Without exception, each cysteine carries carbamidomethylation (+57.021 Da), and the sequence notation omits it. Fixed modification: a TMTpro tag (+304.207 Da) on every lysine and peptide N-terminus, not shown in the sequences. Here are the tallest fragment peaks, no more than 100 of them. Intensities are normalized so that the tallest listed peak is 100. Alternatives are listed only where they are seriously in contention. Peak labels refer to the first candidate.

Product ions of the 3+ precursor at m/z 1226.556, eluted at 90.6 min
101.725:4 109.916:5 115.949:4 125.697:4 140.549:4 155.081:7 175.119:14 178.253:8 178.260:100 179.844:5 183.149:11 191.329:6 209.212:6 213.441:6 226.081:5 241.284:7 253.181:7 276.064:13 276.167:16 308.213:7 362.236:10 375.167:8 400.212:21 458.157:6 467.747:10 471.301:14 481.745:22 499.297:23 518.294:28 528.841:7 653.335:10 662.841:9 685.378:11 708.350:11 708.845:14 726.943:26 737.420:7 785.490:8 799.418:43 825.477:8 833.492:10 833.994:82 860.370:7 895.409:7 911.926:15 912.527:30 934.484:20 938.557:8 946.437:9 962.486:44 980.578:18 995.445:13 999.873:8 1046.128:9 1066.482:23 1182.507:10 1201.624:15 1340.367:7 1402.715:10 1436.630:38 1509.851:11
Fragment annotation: [(175.119, "y1"), (276.167, "y2"), (518.294, "y4"), (995.445, "y8"), (1066.482, "y9"), (1436.630, "y13"), (362.236, "b1"), (499.297, "b2"), (685.378, "b3"), (799.418, "b4"), (400.212, "b4²⁺"), (962.486, "b5"), (481.745, "b5²⁺"), (708.350, "b9-H2O²⁺"), (708.845, "b9-NH3²⁺"), (471.301, "a2"), (934.484, "a5"), (375.167, "internal-NYP")]
Candidates:
1) GHWNYPLCTLCDCFLPGTDATTCDLETR (high, 90%)
PTMs: only the fixed ones; Share of listed intensity explained: 40%; Protein's organism: Mus musculus; Precursor neutral mass: 3676.646 Da

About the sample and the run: The material is from Mus musculus. The sample: material: heart. Protease: trypsin. The instrument was Orbitrap Fusion Lumos, and the fragmentation method was HCD.